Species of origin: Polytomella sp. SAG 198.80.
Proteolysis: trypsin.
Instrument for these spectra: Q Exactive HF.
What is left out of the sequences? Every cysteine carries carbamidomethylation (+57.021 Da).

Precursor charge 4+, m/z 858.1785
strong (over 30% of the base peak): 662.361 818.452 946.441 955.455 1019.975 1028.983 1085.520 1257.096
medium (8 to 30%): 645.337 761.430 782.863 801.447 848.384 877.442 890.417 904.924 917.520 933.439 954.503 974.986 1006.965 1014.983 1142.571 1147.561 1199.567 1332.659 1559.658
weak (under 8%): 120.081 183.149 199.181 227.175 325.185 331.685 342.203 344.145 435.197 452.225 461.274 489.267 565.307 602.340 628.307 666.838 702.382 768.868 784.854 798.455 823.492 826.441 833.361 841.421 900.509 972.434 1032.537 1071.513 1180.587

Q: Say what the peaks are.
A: 452.225 y3 +NYR; 565.307 y4 +L; 662.361 y5 +P; 331.685 y5^2; 761.430 y6 +V; 818.452 y7 +G; 917.520 y8 +V; 1032.537 y9 +D; 1147.561 y10 +D; 227.175 b2 +IL; 342.203 b3 +D; 489.267 b4 +F; 826.441 b7 +LSH; 954.503 b8 +Q; 1180.587 b10 +PE; 782.863 b13^2 +SCH; 848.384 b14^2 +M; 904.924 b15^2 +L; 955.455 b16^2 +T; 1028.983 b17^2 +F; 1085.520 b18^2 +I; 1199.567 b20^2 +LD; 1257.096 b21^2 +D; 890.417 b23^3 +VG; 435.197 y3-17; 645.337 y5-17; 946.441 b16-18^2; 1019.975 b17-18^2; 199.181 a2; 461.274 a4; 798.455 a7; 325.185 int. PLN; 344.145 int. LDD; 120.081 Imm-F

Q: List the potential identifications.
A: ILDFLSHQPESCHMLTFILDDVGVPLNYR (high)

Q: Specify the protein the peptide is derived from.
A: catalase (PPAR00522_LOCUS17514, A0A7S0VC05, Polytomella parva), residues 59 to 87.

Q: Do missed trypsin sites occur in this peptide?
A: No.

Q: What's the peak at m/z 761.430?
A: m/z 761.430 represents y6, namely the last 6 residues (VPLNYR), charge 1+.